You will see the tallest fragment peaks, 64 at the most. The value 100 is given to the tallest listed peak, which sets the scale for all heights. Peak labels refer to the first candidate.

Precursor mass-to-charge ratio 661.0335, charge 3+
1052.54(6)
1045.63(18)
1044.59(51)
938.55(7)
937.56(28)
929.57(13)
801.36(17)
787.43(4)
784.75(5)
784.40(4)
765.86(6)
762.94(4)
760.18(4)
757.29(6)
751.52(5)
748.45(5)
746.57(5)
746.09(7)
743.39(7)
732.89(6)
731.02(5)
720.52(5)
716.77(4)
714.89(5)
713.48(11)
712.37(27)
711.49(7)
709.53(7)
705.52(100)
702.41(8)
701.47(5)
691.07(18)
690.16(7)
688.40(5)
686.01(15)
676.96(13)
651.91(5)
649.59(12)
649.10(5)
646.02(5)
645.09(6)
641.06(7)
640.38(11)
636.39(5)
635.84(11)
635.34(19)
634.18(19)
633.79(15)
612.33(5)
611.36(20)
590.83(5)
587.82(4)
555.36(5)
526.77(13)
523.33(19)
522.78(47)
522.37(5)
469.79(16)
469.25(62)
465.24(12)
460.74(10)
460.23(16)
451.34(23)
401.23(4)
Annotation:
y1 +K[+304.2071]: 451.34
y2 +C[+57.0215]: 611.36
y3 +T: 712.37
y5 +PQ: 937.56
y5(2+): 469.25
y6 +D: 1052.54
y6(2+): 526.77
y7(2+) +Q: 590.83
y8(2+) +V: 640.38
b2 +[+304.2071]-HL: 555.36
b3 +F: 702.41
b4 +V: 801.36
b4(2+): 401.23
b5 +Q: 929.57
b5(2+): 465.24
b6 +D: 1044.59
b6(2+): 522.78
b8(2+) +PQ: 635.84
b9(2+) +T: 686.01
b10(2+) +C[+57.0215]: 765.86
y5-18(2+): 460.23
b9-18(2+): 676.96
y2+i: 612.33
y3+i: 713.48
y5+i: 938.55
b6+i: 1045.63
Best match: [+304.2071]-HLFVQDPQTC[+57.0215]K[+304.2071] 99%
Calculated monoisotopic mass: 1980.0748 Da | Precursor mass error: +1.9 ppm | Precursor neutral mass: 1980.079 Da | Residues whose order the peaks leave open: H1-L2, P7-Q8

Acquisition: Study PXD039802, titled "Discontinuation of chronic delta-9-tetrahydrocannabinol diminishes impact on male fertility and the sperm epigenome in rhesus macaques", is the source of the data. The origin of the sample is Macaca mulatta. The sample: run type: fraction series; material: seminal fluid; mixed conditions: pre-THC, moderate THC, heavy THC and post-discontinuation samples plus pooled reference. The digesting enzyme was trypsin. The mass spectrometer was Orbitrap Fusion. Fragment tolerance: 0.5 m/z.